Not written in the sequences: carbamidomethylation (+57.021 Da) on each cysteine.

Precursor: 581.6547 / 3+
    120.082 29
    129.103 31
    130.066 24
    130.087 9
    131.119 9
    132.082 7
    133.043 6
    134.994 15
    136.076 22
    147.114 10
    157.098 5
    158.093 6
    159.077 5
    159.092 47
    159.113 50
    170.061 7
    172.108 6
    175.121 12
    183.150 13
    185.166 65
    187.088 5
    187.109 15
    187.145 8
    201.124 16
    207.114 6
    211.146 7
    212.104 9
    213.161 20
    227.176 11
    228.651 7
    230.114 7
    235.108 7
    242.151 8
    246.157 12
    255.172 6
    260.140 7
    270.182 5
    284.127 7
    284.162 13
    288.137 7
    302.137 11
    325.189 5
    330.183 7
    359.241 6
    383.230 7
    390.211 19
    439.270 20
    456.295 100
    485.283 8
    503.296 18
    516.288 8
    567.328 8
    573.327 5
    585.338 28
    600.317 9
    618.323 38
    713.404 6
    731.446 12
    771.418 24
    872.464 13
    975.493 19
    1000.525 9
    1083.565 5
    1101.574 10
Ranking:
  VISTIQTGATWEPLGR[Methyl] (leaning)
Measured neutral mass: 1741.942 Da
Ions assigned: 246.157 [y2], 359.241 [y3], 456.295 [y4], 228.651 [y4++], 585.338 [y5], 771.418 [y6], 872.464 [y7], 1000.525 [y9], 1101.574 [y10], 213.161 [b2], 172.108 [y1-NH3], 439.270 [y4-NH3], 567.328 [y5-H2O], 1083.565 [y10-H2O], 383.230 [b4-H2O], 185.166 [a2], 159.077 [internal TG], 183.150 [internal PL-CO], 201.124 [internal IS], 211.146 [internal PL], 212.104 [internal QT-H2O], 230.114 [internal QT], 242.151 [internal IQ], 260.140 [internal TW-CO], 288.137 [internal TW], 159.092 [W immonium]

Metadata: Organisms in this study: Candidatus Kuenenia stuttgartensis and Candidatus Brocadia sapporoensis. Recorded for this sample: material: enrichment culture biomass. The digesting enzyme was trypsin. MS/MS on Q Exactive, fragmentation by HCD.